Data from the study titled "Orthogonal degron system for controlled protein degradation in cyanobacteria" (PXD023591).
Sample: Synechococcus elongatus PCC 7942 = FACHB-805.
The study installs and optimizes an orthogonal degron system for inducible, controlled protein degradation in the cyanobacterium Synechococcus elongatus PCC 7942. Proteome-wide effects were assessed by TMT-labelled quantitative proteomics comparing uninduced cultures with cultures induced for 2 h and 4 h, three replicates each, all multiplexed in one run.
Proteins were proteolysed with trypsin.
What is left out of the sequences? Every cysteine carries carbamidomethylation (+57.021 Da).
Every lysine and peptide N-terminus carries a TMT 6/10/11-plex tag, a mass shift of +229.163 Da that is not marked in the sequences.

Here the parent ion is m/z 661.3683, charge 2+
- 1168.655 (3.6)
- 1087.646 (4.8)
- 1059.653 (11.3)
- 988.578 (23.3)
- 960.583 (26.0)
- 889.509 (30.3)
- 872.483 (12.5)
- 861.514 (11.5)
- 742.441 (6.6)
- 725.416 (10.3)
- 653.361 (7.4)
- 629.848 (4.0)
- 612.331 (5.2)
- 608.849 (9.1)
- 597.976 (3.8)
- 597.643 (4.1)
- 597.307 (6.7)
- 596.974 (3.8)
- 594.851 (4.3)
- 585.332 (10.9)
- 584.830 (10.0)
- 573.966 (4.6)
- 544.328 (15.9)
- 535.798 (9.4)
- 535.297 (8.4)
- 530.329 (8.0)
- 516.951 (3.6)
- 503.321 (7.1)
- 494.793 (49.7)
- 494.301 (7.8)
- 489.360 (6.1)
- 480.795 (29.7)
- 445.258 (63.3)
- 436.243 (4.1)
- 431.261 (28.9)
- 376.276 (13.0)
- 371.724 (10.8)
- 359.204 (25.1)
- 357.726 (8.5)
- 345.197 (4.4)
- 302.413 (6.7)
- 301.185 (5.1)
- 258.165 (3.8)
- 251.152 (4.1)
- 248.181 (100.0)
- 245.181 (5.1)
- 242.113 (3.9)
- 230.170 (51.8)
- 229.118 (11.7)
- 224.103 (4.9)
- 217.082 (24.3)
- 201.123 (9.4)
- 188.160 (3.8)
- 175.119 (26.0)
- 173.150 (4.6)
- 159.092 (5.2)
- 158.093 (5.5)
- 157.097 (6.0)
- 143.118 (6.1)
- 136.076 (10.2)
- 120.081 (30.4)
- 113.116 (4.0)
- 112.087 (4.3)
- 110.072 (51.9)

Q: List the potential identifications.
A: {"DRGALFVVES": "99%"}

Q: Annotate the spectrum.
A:
* 445.258 = b6++
* 230.170 = tag ion
* 494.793 = b7++
* 120.081 = F immonium
* 889.509 = b6
* 960.583 = a7
* 217.082 = y2-H2O
* 988.578 = b7
* 544.328 = b8++
* 872.483 = b6-NH3
* 861.514 = a6
* 1059.653 = a8
* 371.724 = b5++
* 725.416 = b5-NH3
* 608.849 = b9++
* 530.329 = a3
* 742.441 = b5
* 612.331 = b4-NH3
* 1087.646 = b8
* 345.197 = b1
* 112.087 = R-NH3 immonium

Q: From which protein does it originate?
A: Pentapeptide repeat (Synpcc7942_0415, Q31R72), residues 316 to 325.

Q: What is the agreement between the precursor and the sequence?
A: Since the calculated m/z is 661.3693, the error works out to -1.5 ppm.